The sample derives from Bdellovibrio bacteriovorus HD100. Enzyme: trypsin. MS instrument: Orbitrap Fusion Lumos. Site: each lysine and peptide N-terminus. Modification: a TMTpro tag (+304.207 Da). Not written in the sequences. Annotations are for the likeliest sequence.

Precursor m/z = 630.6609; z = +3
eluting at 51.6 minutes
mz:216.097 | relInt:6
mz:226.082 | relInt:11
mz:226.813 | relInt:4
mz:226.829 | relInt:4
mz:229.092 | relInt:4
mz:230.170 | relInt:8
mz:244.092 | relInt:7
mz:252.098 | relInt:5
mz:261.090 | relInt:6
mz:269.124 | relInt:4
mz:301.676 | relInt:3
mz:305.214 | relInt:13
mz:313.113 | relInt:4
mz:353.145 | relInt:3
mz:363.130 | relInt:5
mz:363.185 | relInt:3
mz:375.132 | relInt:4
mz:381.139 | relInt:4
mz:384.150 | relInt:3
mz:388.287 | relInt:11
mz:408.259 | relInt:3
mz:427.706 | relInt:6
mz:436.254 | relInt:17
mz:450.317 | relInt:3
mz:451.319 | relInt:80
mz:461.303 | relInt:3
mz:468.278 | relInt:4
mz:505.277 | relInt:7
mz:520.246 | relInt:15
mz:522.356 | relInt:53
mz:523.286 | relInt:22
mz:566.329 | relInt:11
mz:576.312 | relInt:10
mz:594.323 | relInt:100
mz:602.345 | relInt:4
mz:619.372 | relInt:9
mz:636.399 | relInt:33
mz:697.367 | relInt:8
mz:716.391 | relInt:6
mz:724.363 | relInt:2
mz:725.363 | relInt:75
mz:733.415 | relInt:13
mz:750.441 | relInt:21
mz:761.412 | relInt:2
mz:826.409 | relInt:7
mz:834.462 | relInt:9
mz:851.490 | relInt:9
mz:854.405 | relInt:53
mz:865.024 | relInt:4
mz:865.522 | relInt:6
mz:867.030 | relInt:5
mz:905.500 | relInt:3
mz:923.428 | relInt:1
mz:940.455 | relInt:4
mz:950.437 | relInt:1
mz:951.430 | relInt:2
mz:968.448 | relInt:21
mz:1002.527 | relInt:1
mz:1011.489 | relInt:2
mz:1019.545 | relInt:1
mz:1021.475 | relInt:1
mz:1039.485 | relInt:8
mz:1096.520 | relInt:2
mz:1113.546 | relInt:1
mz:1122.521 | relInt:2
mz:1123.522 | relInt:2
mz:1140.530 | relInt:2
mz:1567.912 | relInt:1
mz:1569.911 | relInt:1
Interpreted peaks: internal TN (216.097); internal EN-H2O (226.082); internal NN (229.092); internal EN (244.092); internal ME (261.090); cleaved tag (305.214); internal MEN (375.132); a1 (408.259); b1 (436.254); y1 (451.319); b2-H2O (505.277); y2 (522.356); b2 (523.286); a3 (566.329); b3-H2O (576.312); b3 (594.323); y3-NH3 (619.372); y3 (636.399); a4 (697.367); b4 (725.363); y4-NH3 (733.415); y4 (750.441); a5 (826.409); y5-NH3 (834.462); y5 (851.490); b5 (854.405); y6-NH3 (905.500); a6 (940.455); b6-H2O (950.437); b6-NH3 (951.430); b6 (968.448); a7 (1011.489); y7-NH3 (1019.545); b7-H2O (1021.475); b7 (1039.485); b8-H2O (1122.521); b8-H2O M+1 (1123.522); b8 (1140.530)
Best match: MSAMENATNNAK
Chance of being right: 99%
Not ruled out: n/a
PTMs: only the fixed ones; Chemical formula: C65[13C]14H134N18[15N]4O26S2; Backbone bonds with an ion: 11 of 11; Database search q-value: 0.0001; Source protein: ATP synthase gamma chain (atpG, Q6MGM6); Protein positions: 250-261; Neutral mass: 1888.961 Da